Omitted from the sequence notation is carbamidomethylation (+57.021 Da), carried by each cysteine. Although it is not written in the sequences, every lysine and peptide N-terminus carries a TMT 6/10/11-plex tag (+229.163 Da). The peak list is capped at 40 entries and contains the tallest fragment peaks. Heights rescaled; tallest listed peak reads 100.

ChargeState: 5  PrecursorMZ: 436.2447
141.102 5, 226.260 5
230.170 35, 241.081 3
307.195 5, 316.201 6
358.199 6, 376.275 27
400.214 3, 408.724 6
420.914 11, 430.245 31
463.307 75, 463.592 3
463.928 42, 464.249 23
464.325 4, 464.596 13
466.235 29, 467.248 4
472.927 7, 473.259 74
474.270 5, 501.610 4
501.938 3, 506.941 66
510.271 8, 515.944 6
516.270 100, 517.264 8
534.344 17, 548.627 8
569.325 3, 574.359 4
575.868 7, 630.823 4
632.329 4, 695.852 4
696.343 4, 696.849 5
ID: AREETDKEEPASK
Reliability: almost certain
Formula: C84[13C]12H160N21[15N]3O32
Mass error: -3.3 ppm
Share of listed intensity explained: 62%
Backbone bonds with an ion: 9 of 12
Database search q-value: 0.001
Source protein: Lupus La protein (SSB, P05455)
Position in protein: 385-397
Taxon: Homo sapiens
Observed mass: 2176.187 Da
Annotation: [(230.170, "intact tag"), (307.195, "y4-H2O++"), (316.201, "y4++"), (358.199, "b4++"), (376.275, "y1+"), (408.724, "b5++"), (430.245, "b7+++"), (463.307, "y2+"), (466.235, "b6++"), (473.259, "b8+++"), (516.270, "b9+++"), (534.344, "y3+"), (548.627, "b10+++"), (569.325, "b3-NH3+")]

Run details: The sample under study is from Homo sapiens. Enzymatic digestion was performed using trypsin. Instrument: Orbitrap Fusion; fragmentation: HCD.